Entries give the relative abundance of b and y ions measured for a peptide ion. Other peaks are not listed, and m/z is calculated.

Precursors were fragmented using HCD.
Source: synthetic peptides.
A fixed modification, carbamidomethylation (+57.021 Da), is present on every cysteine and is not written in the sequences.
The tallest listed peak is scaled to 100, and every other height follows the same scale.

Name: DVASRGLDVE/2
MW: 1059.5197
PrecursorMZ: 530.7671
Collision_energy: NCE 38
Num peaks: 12
148.0604 48 y1
215.1026 31 b2
247.1288 11 y2
286.1397 5 b3
529.2729 13 b5
586.2944 3 b6
688.3624 3 y6
699.3784 20 b7
775.3945 16 y7
814.4053 100 b8
846.4316 64 y8
913.4738 5 b9

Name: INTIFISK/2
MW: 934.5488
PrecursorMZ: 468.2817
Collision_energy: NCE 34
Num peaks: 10
147.1128 18 y1
228.1343 47 b2
234.1448 94 y2
329.1819 47 b3
347.2289 57 y3
494.2973 100 y4
589.3344 5 b5
607.3813 29 y5
708.4291 66 y6
822.4720 72 y7

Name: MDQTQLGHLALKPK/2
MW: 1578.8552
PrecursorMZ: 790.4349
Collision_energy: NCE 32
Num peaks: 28
147.1128 11 y1
244.1656 100 y2
247.0747 7 b2
372.2605 17 y3
375.1333 15 b3
476.1810 11 b4
485.3446 5 y4
488.8188 2 y9(2+)
552.8480 1 y10(2+)
556.3817 10 y5
603.3719 5 y11(2+)
604.2396 6 b5
667.4012 10 y12(2+)
669.4658 7 y6
717.3236 6 b6
724.9146 8 y13(2+)
774.3451 2 b7
806.5247 8 y7
863.5461 29 y8
911.4040 17 b8
976.6302 19 y9
1024.4880 19 b9
1095.5251 23 b10
1104.6888 9 y10
1205.7365 12 y11
1208.6093 22 b11
1333.7950 2 y12
1336.7042 22 b12

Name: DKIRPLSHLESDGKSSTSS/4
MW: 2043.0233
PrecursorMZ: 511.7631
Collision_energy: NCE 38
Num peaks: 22
106.0499 100 y1
193.0819 34 y2
244.1292 12 b2
257.1608 4 b4(2+)
316.5189 4 b8(3+)
397.2278 11 b10(3+)
464.5808 6 b12(3+)
474.2747 96 b8(2+)
513.3143 11 b4
530.8167 33 b9(2+)
595.3380 30 b10(2+)
600.9744 6 y17(3+)
638.8541 14 b11(2+)
653.3101 12 y7
696.3675 22 b12(2+)
723.4512 8 b6
724.8782 25 b13(2+)
788.9257 5 b14(2+)
810.4832 17 b7
855.3690 10 y9
947.5421 15 b8
1060.6262 3 b9

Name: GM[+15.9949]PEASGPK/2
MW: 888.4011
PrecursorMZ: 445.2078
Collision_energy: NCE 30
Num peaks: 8
205.0641 17 b2
244.1656 3 y2
301.1870 5 y3
343.1794 30 y7(2+)
388.2191 5 y4
459.2562 10 y5
588.2988 6 y6
685.3515 100 y7

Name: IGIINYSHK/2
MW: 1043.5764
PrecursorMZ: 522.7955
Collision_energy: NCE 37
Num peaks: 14
147.1128 11 y1
171.1128 46 b2
284.1717 54 y2
284.1969 25 b3
324.6586 1 y5(2+)
371.2037 52 y3
381.2007 13 y6(2+)
437.7427 4 y7(2+)
466.2534 8 y8(2+)
534.2671 35 y4
648.3100 96 y5
761.3940 100 y6
874.4781 15 y7
931.4996 73 y8

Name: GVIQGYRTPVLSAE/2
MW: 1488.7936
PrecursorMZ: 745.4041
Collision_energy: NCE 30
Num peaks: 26
148.0604 96 y1
157.0972 14 b2
219.0975 96 y2
270.1812 39 b3
306.1296 54 y3
398.2398 6 b4
419.2137 26 y4
438.2403 10 b8(2+)
455.2613 8 b5
486.7667 25 b9(2+)
536.3009 16 b10(2+)
592.8430 17 b11(2+)
615.3348 24 y6
636.3589 15 b12(2+)
716.3825 8 y7
774.4257 24 b7
872.4836 18 y8
875.4734 43 b8
1035.5470 14 y9
1071.5946 98 b10
1092.5684 84 y10
1184.6786 100 b11
1220.6270 40 y11
1271.7107 31 b12
1333.7111 6 y12
1342.7478 9 b13

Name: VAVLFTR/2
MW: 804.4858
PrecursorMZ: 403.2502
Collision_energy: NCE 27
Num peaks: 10
171.1128 58 b2
175.1190 7 y1
268.6632 2 y4(2+)
270.1812 15 b3
276.1666 6 y2
318.1974 2 y5(2+)
423.2350 56 y3
536.3191 79 y4
635.3875 100 y5
706.4246 52 y6

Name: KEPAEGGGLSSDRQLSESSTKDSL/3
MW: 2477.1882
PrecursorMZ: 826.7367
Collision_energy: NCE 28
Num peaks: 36
132.1019 1 y1
219.1339 3 y2
258.1448 17 b2
334.1609 2 y3
355.1976 1 b3
426.2347 3 b4
462.2558 11 y4
555.2773 5 b5
563.3035 5 y5
612.2988 1 b6
650.3356 3 y6
669.3203 2 b7
675.8466 5 y12(2+)
733.3601 2 y13(2+)
737.3676 8 y7
763.3839 4 b15(2+)
776.8761 1 y14(2+)
806.8999 2 b16(2+)
820.3921 9 y15(2+)
866.4102 3 y8
871.4212 10 b17(2+)
876.9341 2 y16(2+)
905.4449 4 y17(2+)
914.9372 5 b18(2+)
933.9556 5 y18(2+)
953.4422 11 y9
958.4532 4 b19(2+)
962.4664 24 y19(2+)
1008.9771 10 b20(2+)
1026.9877 17 y20(2+)
1062.5062 13 y21(2+)
1073.0245 3 b21(2+)
1111.0326 100 y22(2+)
1128.5167 2 b12
1130.5381 1 b22(2+)
1175.5538 8 y23(2+)

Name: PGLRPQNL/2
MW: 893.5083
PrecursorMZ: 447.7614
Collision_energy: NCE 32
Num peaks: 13
132.1019 36 y1
155.0815 15 b2
246.1448 5 y2
268.1656 5 b3
325.1927 17 b6(2+)
382.2141 12 b7(2+)
424.2667 18 b4
471.2562 9 y4
627.3573 13 y5
649.3780 27 b6
740.4413 22 y6
763.4210 24 b7
797.4628 100 y7